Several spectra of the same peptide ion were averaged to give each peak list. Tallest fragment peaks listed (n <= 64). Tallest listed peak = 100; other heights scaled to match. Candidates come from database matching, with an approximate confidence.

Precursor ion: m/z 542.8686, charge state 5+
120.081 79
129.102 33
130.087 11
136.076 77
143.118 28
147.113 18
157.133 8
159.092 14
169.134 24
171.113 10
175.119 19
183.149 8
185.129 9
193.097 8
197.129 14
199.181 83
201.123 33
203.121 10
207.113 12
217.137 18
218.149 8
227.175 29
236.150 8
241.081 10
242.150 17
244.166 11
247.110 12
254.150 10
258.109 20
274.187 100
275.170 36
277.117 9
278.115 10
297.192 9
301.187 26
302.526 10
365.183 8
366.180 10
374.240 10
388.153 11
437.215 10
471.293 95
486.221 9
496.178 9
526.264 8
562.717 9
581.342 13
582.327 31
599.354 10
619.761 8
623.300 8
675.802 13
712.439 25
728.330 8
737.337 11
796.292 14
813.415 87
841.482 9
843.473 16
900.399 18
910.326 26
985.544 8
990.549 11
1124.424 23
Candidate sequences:
- IIN(deam)GGEHADNNVDIQEFMIQPVGAK | 55%
- IINGGEHADNN(deam)VDIQEFMIQPVGAK | 15%
- IINGGEHADN(deam)NVDIQEFMIQPVGAK | 15%
Annotation under the best match:
120.081: Imm-F
129.102: y1-H2O+
130.087: y1-NH3+
147.113: y1+
199.181: a2+
201.123: y2-NH3+
218.149: y2+
227.175: b2+
236.150: y5++
254.150: internal-PVG
275.170: y3+
374.240: y4+
471.293: y5+
486.221: internal-DIQE
582.327: y6-NH3+
599.354: y6+
675.802: b13++
712.439: y7+
843.473: y8+
990.549: y9+

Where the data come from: Organism(s): Escherichia coli. Tandem mass spectra were obtained by HCD.